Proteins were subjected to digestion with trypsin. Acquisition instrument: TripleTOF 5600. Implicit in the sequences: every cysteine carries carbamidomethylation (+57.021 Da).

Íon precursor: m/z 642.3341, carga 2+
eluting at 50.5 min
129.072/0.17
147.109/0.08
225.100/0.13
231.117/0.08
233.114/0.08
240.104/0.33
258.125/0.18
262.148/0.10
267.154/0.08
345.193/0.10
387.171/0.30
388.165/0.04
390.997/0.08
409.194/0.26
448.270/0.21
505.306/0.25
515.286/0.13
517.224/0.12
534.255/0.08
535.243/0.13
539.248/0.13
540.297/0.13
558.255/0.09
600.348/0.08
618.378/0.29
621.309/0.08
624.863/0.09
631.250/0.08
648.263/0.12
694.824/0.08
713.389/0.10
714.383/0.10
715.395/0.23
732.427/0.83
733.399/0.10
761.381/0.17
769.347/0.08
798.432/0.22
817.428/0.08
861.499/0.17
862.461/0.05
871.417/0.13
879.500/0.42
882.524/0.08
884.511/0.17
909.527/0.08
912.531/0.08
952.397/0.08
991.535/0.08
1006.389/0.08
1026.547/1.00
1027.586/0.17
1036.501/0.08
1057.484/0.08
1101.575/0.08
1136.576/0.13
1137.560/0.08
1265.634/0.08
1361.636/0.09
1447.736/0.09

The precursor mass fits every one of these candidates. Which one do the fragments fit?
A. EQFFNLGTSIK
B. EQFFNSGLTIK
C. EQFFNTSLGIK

A (EQFFNLGTSIK).

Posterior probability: 0.99
Identified fragments:
1026.547  y9
732.427  y7
879.500  y8
387.171  b3-H2O
618.378  y6
505.306  y5
715.395  y7-NH3
448.270  y4
861.499  y8-H2O
1137.560  b10
862.461  y8-NH3